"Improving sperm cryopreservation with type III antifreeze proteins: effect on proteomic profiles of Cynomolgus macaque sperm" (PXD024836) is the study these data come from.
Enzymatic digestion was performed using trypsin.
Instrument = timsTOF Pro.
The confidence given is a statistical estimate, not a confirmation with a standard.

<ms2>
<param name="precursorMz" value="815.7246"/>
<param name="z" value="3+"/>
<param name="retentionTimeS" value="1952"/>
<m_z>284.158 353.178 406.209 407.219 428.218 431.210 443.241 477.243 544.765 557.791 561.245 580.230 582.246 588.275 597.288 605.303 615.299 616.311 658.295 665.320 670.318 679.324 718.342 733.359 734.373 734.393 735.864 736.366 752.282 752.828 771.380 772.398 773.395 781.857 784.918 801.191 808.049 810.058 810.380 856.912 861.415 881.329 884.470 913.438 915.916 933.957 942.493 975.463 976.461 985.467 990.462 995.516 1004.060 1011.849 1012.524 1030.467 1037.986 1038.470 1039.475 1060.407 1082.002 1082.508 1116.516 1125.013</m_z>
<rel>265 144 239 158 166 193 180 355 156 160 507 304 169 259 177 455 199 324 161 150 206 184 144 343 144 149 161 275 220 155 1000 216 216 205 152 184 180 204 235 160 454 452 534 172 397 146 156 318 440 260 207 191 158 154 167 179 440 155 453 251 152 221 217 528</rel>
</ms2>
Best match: KTDTDPLLQTDELNQQQAMQK
Confidence: 99%
Modified residues: none
Error: -13.6 ppm
Matched intensity: 43%
Order not fixed by the main ion series: K1-D5, T10-E12, M19-K21
Ion assignments:
406.209: y3
431.210: y7++
477.243: y4
544.765: y9++
561.245: b5
588.275: y5-NH3
605.303: y5
658.295: b6
670.318: b12-H2O++
679.324: b12++
733.359: y6
735.864: b13++
736.366: b13++ isotope
771.380: b7
810.058: prec-NH3+++
856.912: b15++
861.415: y7
884.470: b8
933.957: y16-H2O++
975.463: y8
976.461: b17-NH3++
1012.524: b9